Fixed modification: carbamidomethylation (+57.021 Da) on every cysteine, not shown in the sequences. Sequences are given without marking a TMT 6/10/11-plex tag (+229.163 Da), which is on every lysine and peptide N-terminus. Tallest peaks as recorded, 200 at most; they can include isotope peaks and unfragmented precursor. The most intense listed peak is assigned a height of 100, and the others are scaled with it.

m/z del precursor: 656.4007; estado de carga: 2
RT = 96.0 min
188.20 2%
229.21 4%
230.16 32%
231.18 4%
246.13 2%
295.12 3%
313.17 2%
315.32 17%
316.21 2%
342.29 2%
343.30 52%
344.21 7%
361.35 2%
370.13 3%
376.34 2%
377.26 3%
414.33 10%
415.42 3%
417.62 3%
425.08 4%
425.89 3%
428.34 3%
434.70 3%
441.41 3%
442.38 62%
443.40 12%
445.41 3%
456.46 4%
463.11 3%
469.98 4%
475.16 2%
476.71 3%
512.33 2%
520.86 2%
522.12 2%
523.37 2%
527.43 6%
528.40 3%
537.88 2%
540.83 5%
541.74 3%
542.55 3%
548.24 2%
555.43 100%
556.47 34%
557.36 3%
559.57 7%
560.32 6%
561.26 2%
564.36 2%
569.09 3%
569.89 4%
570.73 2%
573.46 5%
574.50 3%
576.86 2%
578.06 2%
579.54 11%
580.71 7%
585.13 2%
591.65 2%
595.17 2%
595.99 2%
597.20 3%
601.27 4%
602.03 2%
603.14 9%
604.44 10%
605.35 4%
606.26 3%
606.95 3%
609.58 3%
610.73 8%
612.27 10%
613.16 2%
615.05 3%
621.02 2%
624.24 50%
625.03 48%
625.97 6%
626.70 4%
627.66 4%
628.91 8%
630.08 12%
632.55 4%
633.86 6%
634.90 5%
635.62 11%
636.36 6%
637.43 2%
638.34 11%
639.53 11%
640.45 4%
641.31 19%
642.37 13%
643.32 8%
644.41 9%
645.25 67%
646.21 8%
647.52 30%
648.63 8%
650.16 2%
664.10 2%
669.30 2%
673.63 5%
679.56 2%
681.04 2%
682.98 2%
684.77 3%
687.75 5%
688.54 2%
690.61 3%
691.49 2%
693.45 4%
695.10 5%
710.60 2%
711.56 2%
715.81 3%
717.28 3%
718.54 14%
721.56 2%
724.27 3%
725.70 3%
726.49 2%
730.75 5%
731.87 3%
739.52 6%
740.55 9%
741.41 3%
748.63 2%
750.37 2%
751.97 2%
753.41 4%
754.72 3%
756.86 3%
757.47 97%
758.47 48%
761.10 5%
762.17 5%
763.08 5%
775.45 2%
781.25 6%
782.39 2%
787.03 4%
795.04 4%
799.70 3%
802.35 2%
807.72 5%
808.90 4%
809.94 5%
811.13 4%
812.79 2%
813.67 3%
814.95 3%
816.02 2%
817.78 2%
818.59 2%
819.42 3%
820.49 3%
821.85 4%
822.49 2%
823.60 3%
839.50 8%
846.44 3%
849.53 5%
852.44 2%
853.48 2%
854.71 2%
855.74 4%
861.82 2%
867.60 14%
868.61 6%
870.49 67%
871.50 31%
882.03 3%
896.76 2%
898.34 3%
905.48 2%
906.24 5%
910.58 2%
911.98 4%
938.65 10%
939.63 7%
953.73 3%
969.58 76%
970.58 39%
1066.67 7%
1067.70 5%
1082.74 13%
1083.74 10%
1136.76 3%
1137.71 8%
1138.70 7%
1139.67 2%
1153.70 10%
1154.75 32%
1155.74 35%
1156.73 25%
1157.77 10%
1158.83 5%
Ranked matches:
1) LVLPSQAQAR [99%]
Elemental formula: C55[13C]4H103N16[15N]O16 | Theoretical neutral mass: 1310.7873 Da | Precursor error: -0.4 ppm | Backbone bonds with an ion: 8 of 9 | Taxon: Homo sapiens | Observed mass: 1310.787 Da | Residues the ladder does not order: P4-S5
Labelled peaks: y2 +AR 246.13 | y7 757.47 | y8 +L 870.49 | y9 +V 969.58 | b1 +L 343.30 | b2 +V 442.38 | b3 +L 555.43 | b5 +PS 739.52 | b6 +Q 867.60 | b7 +A 938.65 | b8 +Q 1066.67 | b9 +A 1137.71 | b5-H2O 721.56 | b6-H2O 849.53 | a1 315.32 | a2 414.33 | a3 527.43 | parent-H2O 2+ 647.52 | b2 13C 443.40 | b3 13C 556.47 | y7 13C 758.47 | b6 13C 868.61 | y8 13C 871.50 | b7 13C 939.63 | y9 13C 970.58 | b8 13C 1067.70 | b9 13C 1138.70

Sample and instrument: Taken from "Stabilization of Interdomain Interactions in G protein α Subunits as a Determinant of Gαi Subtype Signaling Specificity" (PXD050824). The sample comes from Homo sapiens. Peptides were produced with trypsin as the protease. The fragmentation method was CID, and the measurements were made on Orbitrap Fusion. Fragment tolerance: 0.5 m/z.